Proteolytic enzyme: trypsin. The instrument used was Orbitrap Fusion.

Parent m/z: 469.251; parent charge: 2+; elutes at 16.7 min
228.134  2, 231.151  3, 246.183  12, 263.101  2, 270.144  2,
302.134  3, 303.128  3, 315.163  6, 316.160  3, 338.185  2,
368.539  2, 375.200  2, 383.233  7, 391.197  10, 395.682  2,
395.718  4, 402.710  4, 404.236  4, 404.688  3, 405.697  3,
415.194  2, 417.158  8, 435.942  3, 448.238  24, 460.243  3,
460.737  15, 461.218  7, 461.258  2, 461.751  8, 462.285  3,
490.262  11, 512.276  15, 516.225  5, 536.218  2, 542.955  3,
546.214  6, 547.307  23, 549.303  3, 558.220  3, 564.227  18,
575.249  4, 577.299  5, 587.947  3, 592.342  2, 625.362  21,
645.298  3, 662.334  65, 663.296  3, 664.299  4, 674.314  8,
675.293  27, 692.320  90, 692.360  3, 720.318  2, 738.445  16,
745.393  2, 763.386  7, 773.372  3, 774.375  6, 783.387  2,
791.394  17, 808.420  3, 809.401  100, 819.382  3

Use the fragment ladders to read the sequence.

The precursor at m/z 469.251 with charge 2+ has a neutral mass of 936.487 Da.

y series from the C-terminal end, starting value H2O + H+ (19.018):
y2 246.183: +227.165 = a gap that fits K + V (order open)
y4 448.238: +202.055 = a gap that fits D + S (order open)
y5 547.307: +99.069 = V
y6 662.334: +115.027 = D
y7 809.401: +147.067 = F
Taking the last y ion from MH+ leaves 128.09 = K

For the b series, read from the N-terminus and start from a proton (1.007):
b ion 391.197: +390.190 = a gap, not read here
b ion 490.262: +99.065 = V
b ion 577.299: +87.037 = S
b ion 692.320: +115.021 = D
b ion 791.394: +99.074 = V
The gap from the last b ion to the whole peptide (MH+, less water) is 128.09, which corresponds to K

For the matched peptide, KFDVSDVK, the calculated mass is 936.492 Da.

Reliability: 99%
Peak identities:
y2+	246.183
int(FD)	263.101
int(DVS)	302.134
b3+	391.197
int(DVSD)	417.158
y4+	448.238
p-H2O++	460.243
p-NH3++	460.737
b4+	490.262
y5+	547.307
a5+	549.303
b5+	577.299
y6-NH3+	645.298
y6+	662.334
b6-H2O+	674.314
b6-NH3+	675.293
b6+	692.320
b7-H2O+	773.372
b7-NH3+	774.375
b7+	791.394
y7+	809.401